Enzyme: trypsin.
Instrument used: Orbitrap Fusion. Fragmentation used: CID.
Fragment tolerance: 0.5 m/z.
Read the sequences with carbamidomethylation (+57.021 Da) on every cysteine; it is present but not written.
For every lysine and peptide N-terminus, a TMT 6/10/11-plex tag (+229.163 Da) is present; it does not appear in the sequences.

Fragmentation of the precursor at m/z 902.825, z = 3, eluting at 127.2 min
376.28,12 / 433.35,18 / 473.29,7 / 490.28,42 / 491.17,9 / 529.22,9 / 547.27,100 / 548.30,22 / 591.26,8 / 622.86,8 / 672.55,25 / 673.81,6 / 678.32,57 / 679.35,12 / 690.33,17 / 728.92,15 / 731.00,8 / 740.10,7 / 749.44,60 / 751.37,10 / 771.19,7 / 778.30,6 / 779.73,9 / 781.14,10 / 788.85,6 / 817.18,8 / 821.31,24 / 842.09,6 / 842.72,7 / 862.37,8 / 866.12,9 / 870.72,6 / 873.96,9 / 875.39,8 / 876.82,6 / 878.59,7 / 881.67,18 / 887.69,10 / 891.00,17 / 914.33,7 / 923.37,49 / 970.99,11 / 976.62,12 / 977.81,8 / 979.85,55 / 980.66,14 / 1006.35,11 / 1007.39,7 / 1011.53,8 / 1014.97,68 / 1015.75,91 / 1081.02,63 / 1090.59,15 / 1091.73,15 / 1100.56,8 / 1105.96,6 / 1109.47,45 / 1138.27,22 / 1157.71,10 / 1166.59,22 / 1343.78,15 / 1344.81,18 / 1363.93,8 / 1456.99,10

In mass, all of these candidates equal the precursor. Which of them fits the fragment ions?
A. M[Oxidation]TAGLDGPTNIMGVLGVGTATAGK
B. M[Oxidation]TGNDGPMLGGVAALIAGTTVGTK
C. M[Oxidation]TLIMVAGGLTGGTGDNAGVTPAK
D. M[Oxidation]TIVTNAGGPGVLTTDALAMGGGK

(D)
The number of matched b and y ions is 3 for A, 2 for B, 2 for C and 15 for D.

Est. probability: 99%
Peak assignments: {"y1": 376.28, "y2": 433.35, "y3-NH3": 473.29, "y3": 490.28, "y3 M+1": 491.17, "y4": 547.27, "y4 M+1": 548.30, "b3": 591.26, "b11²⁺": 622.86, "b12²⁺": 672.55, "y5": 678.32, "y5 M+1": 679.35, "b4": 690.33, "b13²⁺": 728.92, "y6": 749.44, "y14-H2O²⁺": 751.37, "b14²⁺": 779.73, "y7": 862.37, "y17²⁺": 866.12, "b16-H2O²⁺": 878.59, "b16²⁺": 887.69, "b17²⁺": 923.37, "b7": 976.62, "b7 M+1": 977.81, "b18²⁺": 979.85, "b19²⁺": 1014.97, "b20²⁺": 1081.02, "b9": 1090.59, "b21²⁺": 1109.47, "b23²⁺": 1166.59, "b12": 1343.78, "y12": 1363.93, "b13": 1456.99}